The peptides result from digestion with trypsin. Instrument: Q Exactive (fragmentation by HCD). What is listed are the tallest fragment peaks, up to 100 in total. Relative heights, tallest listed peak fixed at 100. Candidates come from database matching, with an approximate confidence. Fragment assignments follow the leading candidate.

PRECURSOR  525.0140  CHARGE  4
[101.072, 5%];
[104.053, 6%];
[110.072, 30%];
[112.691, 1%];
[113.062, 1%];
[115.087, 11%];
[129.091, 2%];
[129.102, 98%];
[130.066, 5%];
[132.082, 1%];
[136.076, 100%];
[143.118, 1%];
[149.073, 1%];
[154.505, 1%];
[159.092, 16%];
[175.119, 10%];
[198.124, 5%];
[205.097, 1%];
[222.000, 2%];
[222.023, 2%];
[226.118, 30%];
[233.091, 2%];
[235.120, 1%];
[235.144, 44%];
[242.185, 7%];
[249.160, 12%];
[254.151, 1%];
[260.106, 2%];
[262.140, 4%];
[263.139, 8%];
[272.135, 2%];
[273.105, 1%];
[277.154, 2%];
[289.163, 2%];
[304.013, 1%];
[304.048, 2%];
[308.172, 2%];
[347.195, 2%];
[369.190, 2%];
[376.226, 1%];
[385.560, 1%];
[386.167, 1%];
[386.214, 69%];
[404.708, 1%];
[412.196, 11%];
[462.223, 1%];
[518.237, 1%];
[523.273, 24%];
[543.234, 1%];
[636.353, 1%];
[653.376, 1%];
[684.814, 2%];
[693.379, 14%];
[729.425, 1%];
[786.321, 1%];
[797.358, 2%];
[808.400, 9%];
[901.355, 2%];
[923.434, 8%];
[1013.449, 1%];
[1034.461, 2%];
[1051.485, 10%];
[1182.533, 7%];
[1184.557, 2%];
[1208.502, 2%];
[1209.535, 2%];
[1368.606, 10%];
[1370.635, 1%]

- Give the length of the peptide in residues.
  Residue count: 17.

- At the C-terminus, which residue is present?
  Arginine, i.e. R.

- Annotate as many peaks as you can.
  immonium Q	101.072
immonium M	104.053
immonium H	110.072
immonium Y	136.076
immonium W	159.092
y1	175.119
internal PQ-CO	198.124
internal PQ	226.118
internal HP	235.120
a2	235.144
internal LK	242.185
internal YL-CO	249.160
internal MQ	260.106
y4(2+)	262.140
b2	263.139
y2-NH3	272.135
internal YL	277.154
y2	289.163
internal GIH	308.172
y6(2+)	347.195
y3-NH3	369.190
b3	376.226
y3	386.214
y7(2+)	404.708
internal PQW	412.196
y8(2+)	462.223
y4	523.273
y5	636.353
y11(2+)	684.814
y6	693.379
b6	729.425
internal PQWMQD	786.321
y13(2+)	797.358
y7	808.400
y8	923.434
y9-NH3	1034.461
y9	1051.485
y10	1182.533
y11	1368.606

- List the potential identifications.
    VYLKPQWMQDDGIHPNR [0.99]